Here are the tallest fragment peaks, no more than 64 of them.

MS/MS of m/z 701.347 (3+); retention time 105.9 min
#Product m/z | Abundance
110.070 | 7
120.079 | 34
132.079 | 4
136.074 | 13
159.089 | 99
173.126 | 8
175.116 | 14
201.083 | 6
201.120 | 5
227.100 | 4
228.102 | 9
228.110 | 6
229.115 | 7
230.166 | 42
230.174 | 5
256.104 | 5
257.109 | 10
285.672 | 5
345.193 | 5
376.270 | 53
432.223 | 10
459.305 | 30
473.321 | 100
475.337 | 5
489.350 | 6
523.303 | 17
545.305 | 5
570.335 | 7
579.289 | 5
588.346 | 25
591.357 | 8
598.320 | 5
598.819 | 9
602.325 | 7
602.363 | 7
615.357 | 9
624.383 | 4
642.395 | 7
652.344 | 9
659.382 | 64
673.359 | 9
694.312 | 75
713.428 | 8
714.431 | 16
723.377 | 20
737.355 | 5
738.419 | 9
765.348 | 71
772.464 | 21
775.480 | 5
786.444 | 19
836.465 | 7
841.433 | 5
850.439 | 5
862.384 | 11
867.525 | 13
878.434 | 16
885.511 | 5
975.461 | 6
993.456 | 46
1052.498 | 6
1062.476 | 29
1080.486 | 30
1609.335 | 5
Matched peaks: 376.270 -> y1, 523.303 -> y2, 652.344 -> y3, 723.377 -> y4, 836.465 -> y5, 345.193 -> b1, 432.223 -> b2, 579.289 -> b3, 694.312 -> b4, 765.348 -> b5, 878.434 -> b6, 993.456 -> b7, 1080.486 -> b8, 459.305 -> y2-CH4SO, 588.346 -> y3-CH4SO, 659.382 -> y4-CH4SO, 772.464 -> y5-CH4SO, 1062.476 -> b8-H2O, 737.355 -> a5, 850.439 -> a6, 1052.498 -> a8, 201.083 -> internal-AE, 201.120 -> internal-LD-CO, 229.115 -> internal-LD, 120.079 -> immonium F, 159.089 -> immonium W, 230.166 -> tag ion
Possible peptides: {"[TMT6plex]-DSFDALDSWLAEM[Oxidation]K[TMT6plex]": "near certain"}
Monoisotopic mass: 2101.0444 Da
Share of listed intensity explained: 66%
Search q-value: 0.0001
Protein: DnaJ homolog subfamily C member 27 (Dnajc27, Q8CFP6)
Residues: 102-115
Protein's organism: Mus musculus
Order not fixed by the main ion series: none

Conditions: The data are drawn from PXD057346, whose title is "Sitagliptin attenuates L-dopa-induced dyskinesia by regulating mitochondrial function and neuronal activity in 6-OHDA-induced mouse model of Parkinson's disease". The sample is from Mus musculus. Conditions of this sample: run type: fraction series; material: striatum; mixed conditions: vehicle + L-dopa and sitagliptin + L-dopa; fraction: fraction 01. Cleavage enzyme: trypsin. The fragmentation method was HCD, and the measurements were made on Orbitrap Exploris 240.